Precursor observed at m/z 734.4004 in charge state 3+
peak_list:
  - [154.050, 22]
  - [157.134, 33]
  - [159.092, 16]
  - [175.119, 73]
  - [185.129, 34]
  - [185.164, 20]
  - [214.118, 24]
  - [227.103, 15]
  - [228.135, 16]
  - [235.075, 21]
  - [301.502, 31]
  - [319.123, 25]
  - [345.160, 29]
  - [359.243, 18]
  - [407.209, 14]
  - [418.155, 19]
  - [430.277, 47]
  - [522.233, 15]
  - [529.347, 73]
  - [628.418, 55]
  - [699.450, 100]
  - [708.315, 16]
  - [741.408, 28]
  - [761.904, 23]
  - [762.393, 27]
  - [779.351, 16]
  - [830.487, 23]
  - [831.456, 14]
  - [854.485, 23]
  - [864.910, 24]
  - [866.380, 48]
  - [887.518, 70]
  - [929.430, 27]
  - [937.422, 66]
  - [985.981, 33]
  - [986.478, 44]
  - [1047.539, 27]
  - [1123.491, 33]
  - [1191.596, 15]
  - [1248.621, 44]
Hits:
1. LAKEEGLLVGGSC(cam)GMAVVAALR (confident, 99%)
Formula: C94H165N27O29S2
Precursor error: +3.9 ppm
Explained intensity: 53%
Order not shown by the fragments: L1-A2, K3-L7, G11-S12, A20-L21
Peak labels:
175.119: y1 +R
359.243: y3 +AL
430.277: y4 +A
529.347: y5 +V
628.418: y6 +V
699.450: y7 +A
830.487: y8 +M
887.518: y9 +G
1047.539: y10 +C(cam)
1191.596: y12 +GS
1248.621: y13 +G
185.129: b2 +LA
741.408: b7
854.485: b8 +L
157.134: a2
214.118: int VGG
Further peaks fit a co-eluting peptide: ALC(cam)WASAWDMTR/2 at m/z 734.33, with b3 345.160, y3 407.209, y4 522.233, y5 708.315, y6 779.351, y7 866.380, y8 937.422

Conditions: Taxonomy: Streptomyces peucetius subsp. caesius. The peptides come from proteins digested with trypsin. Instrument: Q Exactive HF, HCD.